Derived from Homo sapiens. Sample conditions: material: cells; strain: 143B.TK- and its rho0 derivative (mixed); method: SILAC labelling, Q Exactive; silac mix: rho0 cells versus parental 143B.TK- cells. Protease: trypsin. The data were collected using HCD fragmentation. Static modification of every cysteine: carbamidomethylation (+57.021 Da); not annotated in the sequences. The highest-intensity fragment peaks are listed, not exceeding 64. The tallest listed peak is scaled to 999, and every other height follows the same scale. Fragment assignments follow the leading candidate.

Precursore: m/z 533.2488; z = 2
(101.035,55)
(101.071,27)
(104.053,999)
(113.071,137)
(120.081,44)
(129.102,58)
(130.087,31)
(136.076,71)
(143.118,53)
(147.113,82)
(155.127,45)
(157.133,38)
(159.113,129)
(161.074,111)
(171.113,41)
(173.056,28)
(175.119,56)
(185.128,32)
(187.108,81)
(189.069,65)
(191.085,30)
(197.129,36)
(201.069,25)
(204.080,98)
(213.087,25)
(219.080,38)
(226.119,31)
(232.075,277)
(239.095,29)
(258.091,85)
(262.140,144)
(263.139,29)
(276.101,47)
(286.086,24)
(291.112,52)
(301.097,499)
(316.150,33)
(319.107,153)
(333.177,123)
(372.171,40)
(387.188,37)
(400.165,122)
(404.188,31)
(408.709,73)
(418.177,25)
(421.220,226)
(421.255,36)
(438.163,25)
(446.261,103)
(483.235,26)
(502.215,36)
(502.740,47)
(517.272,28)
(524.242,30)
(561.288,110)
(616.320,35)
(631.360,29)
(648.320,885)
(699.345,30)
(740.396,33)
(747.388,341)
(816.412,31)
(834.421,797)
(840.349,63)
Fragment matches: 147.11 y1 +K | 262.14 y2 +D | 333.18 y3 +A | 446.26 y4 +L | 561.29 y5 +D | 648.32 y6 +S | 747.39 y7 +V | 834.42 y8 +S | 483.24 y9++ +M | 101.04 b1 +[Carbamyl]-G | 232.08 b2 +M | 319.11 b3 +S | 418.18 b4 +V | 129.10 y1-H2O | 130.09 y1-NH3 | 316.15 y3-NH3 | 816.41 y8-H2O | 408.71 y8-H2O++ | 301.10 b3-H2O | 400.17 b4-H2O | 204.08 a2 | 291.11 a3 | 524.24 parent-H2O++ | 157.13 internal LA-CO | 159.11 internal SV-CO | 185.13 internal LA | 187.11 internal SV | 191.09 internal MS-CO | 201.07 internal MS-H2O | 219.08 internal MS | 387.19 internal SDLA | 104.05 Imm-M
Hits:
1) [Carbamyl]-GMSVSDLADK, firm
Formula: C42H72N12O18S; Protein match: MICOS complex subunit MIC60 (IMMT, Q16891); Location: 386-395; Taxon: Homo sapiens; Stretches of unproven order: none